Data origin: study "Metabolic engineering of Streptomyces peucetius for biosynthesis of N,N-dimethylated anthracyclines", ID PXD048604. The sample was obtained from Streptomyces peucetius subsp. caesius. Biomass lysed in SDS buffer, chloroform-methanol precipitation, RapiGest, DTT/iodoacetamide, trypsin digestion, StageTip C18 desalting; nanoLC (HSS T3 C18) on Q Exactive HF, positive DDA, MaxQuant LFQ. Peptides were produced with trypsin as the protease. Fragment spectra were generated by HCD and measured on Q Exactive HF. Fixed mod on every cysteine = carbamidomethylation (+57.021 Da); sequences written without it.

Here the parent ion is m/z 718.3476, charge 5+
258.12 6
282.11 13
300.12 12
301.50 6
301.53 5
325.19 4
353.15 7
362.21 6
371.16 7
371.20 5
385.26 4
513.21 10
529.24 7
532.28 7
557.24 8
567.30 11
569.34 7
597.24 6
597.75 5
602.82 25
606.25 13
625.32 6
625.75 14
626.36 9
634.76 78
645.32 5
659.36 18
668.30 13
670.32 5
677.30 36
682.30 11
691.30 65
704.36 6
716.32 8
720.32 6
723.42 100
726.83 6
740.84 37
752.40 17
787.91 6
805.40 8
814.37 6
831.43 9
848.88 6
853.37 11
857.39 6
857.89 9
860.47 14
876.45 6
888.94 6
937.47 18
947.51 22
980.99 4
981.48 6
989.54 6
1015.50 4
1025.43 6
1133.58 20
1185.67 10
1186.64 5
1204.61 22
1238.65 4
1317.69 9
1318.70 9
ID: EVDRSEHGDADGLVFSPDSAWIAWSHPGPSPLR
How sure: about even
Other contenders: EVDRSEHGDADGLVFSPDSAWLAWSHPGPSPLR (about even)
The I/L forms fit the peaks equally well.
Measured neutral mass: 3586.702 Da
Ion assignments for the leading candidate:
mz,ion
258.12,internal AW
282.11,internal SPD-H2O
300.12,internal SPD
362.21,y7(2+)
371.16,internal PDSA
371.20,internal VDR
385.26,y3
513.21,b9(2+)
567.30,y10(2+)
569.34,y5
597.24,b11-H2O(2+)
602.82,y11(2+)
606.25,b11(2+)
625.32,y17(3+)
625.75,b12-H2O(2+)
626.36,y6
634.76,b12(2+)
659.36,y12(2+)
670.32,internal PDSAWI
682.30,b13-H2O(2+)
691.30,b13(2+)
716.32,b6
723.42,y7
740.84,b14(2+)
752.40,y13(2+)
787.91,y14(2+)
814.37,b15(2+)
831.43,y15(2+)
848.88,b16-H2O(2+)
853.37,b7
857.89,b16(2+)
860.47,y8
888.94,y16(2+)
937.47,y17(2+)
947.51,y9
980.99,y18(2+)
1025.43,b9
1133.58,y10
1204.61,y11
1317.69,y12
1318.70,y12+i